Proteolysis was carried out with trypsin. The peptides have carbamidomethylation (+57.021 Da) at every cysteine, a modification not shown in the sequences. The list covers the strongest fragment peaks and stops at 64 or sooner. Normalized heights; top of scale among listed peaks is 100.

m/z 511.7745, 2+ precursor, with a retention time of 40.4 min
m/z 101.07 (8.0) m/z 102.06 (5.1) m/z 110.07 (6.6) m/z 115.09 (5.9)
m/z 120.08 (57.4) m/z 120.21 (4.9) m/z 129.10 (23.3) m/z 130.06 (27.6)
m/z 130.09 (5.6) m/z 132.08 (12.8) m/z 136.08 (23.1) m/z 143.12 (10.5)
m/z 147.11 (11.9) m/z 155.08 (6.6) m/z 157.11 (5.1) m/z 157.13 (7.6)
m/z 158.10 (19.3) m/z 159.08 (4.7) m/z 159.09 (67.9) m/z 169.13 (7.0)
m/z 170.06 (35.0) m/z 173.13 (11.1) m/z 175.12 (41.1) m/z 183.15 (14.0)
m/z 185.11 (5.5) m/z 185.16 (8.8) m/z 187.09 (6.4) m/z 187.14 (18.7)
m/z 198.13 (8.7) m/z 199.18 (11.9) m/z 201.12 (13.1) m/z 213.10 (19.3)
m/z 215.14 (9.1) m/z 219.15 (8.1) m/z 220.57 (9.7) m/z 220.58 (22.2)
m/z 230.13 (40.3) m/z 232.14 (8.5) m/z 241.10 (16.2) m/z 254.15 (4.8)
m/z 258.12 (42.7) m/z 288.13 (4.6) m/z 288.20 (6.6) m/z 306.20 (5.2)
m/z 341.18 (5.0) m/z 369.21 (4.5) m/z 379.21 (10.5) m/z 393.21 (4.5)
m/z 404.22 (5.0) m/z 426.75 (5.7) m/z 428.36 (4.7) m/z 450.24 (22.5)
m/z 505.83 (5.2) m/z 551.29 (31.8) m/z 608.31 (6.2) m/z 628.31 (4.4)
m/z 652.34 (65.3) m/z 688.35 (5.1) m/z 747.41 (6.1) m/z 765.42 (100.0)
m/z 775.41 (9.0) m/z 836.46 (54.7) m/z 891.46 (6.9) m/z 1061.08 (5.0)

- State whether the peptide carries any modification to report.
  Negative.

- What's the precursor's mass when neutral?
  Using (m/z − 1.00728) × 2, the mass is 1021.534 Da.

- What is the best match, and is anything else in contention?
  WALTTAFGR
Assignment confidence: 99%
Not ruled out: nothing close

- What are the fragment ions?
  120.08 Imm-F, 157.11 y(1)-H2O, 159.09 Imm-W, 175.12 y(1), 187.14 internal-LT-CO, 215.14 internal-LT, 230.13 a(2), 232.14 y(2), 258.12 b(2), 379.21 y(3), 450.24 y(4), 551.29 y(5), 652.34 y(6), 747.41 y(7)-H2O, 765.42 y(7), 836.46 y(8)

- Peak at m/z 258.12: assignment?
  mz=258.12; ion=b(2); description=the first 2 residues (WA), charge 1+